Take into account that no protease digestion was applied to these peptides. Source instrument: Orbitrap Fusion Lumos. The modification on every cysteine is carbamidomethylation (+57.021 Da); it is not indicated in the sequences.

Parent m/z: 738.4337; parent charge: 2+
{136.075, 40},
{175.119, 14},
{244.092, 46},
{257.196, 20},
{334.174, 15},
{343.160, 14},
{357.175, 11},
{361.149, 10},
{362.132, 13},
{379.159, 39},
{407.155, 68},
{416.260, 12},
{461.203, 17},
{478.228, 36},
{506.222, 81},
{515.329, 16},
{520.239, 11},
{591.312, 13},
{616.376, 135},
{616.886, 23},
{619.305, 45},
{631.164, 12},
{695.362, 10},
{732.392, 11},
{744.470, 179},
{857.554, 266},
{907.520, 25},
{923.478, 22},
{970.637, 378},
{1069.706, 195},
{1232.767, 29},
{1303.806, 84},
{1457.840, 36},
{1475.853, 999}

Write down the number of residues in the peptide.
13 residues long.

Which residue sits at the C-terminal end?
Arginine (R)

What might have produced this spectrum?
GDAYVILKTVQLR, 99%

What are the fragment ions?
136.075 = imm(Y), 175.119 = y1, 244.092 = b3, 334.174 = int. AYV, 379.159 = a4, 407.155 = b4, 416.260 = y3, 478.228 = a5, 506.222 = b5, 515.329 = y4, 591.312 = a6, 616.376 = y5, 616.886 = y10(2+), 619.305 = b6, 732.392 = b7, 744.470 = y6, 857.554 = y7, 970.637 = y8, 1069.706 = y9, 1232.767 = y10, 1303.806 = y11, 1475.853 = precursor

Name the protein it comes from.
Gelsolin (GSN, P06396, Homo sapiens), residues 92 to 104 (shared; other genes: 1).